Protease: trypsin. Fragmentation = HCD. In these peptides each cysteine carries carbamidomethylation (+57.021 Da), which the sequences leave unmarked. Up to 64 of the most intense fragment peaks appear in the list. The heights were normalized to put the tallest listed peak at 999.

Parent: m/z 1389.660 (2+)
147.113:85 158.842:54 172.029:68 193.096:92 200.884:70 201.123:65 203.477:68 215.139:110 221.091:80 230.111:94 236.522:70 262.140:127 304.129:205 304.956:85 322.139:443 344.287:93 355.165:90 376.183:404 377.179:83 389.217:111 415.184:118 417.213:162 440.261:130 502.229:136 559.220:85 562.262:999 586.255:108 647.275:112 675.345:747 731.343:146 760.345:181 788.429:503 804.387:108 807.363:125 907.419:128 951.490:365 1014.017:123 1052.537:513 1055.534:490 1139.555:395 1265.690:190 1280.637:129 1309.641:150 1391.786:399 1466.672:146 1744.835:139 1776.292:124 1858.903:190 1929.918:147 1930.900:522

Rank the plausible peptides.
{"GYTIDDLAANSTFEEVTYLLWNDK": "almost certain"}

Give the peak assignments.
147.113 [y1], 193.096 [a2], 201.123 [internal VT], 215.139 [internal TI], 221.091 [b2], 262.140 [y2], 304.129 [b3-H2O], 322.139 [b3], 376.183 [y3], 415.184 [internal DDLA], 417.213 [b4-H2O], 562.262 [y4], 675.345 [y5], 760.345 [b7-H2O], 788.429 [y6], 951.490 [y7], 1052.537 [y8], 1744.835 [y14], 1929.918 [y16]